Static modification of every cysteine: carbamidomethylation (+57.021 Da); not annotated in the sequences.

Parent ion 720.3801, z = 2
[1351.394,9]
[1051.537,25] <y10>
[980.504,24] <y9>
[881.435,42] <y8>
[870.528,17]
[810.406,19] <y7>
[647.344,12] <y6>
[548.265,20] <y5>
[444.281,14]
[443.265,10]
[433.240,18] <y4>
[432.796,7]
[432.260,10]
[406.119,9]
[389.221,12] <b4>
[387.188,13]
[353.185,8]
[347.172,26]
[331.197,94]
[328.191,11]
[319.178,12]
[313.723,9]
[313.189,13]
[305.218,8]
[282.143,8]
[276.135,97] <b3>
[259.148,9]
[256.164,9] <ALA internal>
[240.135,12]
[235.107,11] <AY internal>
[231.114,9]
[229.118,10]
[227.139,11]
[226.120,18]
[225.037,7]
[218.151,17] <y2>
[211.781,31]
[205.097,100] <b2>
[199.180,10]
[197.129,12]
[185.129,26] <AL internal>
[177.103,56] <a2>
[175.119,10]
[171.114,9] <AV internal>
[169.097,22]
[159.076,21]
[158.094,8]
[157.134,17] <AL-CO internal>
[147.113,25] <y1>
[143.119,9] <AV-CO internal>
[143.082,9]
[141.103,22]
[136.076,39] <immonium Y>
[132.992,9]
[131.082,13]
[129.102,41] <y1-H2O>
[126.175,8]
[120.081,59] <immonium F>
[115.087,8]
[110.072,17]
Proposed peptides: {"GFALAVAYVDTNAK": "99%"}
Mods: none
Elemental formula: C66H102N16O20
Calculated mass: 1438.7456 Da
Error: +0.0 ppm
Intensity explained: 55%
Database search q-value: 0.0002
Precursor neutral mass: 1438.746 Da

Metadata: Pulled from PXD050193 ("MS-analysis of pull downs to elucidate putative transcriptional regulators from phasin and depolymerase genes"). Taxon: Cupriavidus necator H16. Sample conditions: strain: Re2058/pCB113 (derived from H16); material: promoter pull-down eluate from crude protein extract; medium: mineral salts medium with canola oil and urea; treatment: promoter DNA pull-down. Proteins were digested with trypsin. Run on Q Exactive HF. Fragment peaks have been charge-reduced to 1+ wherever their charge could be determined.